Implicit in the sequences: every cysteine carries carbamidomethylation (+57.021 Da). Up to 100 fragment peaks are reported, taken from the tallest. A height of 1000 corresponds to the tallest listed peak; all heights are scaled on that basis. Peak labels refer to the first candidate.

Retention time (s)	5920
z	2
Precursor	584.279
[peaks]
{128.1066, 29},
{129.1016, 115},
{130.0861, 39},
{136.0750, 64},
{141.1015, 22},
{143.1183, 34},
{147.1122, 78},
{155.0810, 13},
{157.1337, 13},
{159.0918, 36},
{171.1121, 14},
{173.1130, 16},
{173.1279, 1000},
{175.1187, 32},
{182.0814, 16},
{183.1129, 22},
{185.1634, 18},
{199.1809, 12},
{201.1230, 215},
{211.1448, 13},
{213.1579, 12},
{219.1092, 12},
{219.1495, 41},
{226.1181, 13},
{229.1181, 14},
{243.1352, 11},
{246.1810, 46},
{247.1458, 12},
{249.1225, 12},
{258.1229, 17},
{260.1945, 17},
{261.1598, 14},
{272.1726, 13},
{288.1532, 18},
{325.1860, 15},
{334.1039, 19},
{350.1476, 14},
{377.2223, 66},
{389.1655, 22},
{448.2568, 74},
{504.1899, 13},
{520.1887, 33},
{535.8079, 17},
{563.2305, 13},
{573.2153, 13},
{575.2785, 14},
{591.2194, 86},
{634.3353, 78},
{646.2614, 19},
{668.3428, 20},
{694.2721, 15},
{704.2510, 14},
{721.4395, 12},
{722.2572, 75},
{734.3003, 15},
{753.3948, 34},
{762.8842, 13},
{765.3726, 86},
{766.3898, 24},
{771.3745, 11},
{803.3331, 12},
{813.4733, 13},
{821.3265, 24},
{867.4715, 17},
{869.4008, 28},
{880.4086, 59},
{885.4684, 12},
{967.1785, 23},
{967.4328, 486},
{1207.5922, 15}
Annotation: 147.1122 y1 +K; 246.1810 y2 +V; 377.2223 y3 +M; 448.2568 y4 +A; 634.3353 y5 +W; 765.3726 y6 +M; 880.4086 y7 +D; 967.4328 y8 +S; 201.1230 b2 +SI; 288.1532 b3 +S; 129.1016 y1-18; 130.0861 y1-17; 183.1129 b2-18; 173.1279 a2; 575.2785 parent-18^2; 258.1229 int. WA; 334.1039 int. SDM; 389.1655 int. MWA; 504.1899 int. DMWA; 159.0918 W immonium
Best match: SISDMWAMVK - 99%
Mods: none
Formula: C51H82N12O15S2
Calculated monoisotopic mass: 1166.5464 Da
Share of listed intensity explained: 70%
Bonds covered: 8 of 9
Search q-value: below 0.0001
Order not fixed by the main ion series: S1-I2

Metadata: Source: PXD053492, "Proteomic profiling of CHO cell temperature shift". The sample is from Cricetulus griseus. Sample details: strain: CHO-K1 (monoclonal antibody producing); material: cells; medium: SFM-II; treatment: temperature shift to 31 °C. The enzyme used for digestion was trypsin. Tandem mass spectra were obtained on Orbitrap Eclipse by means of HCD fragmentation.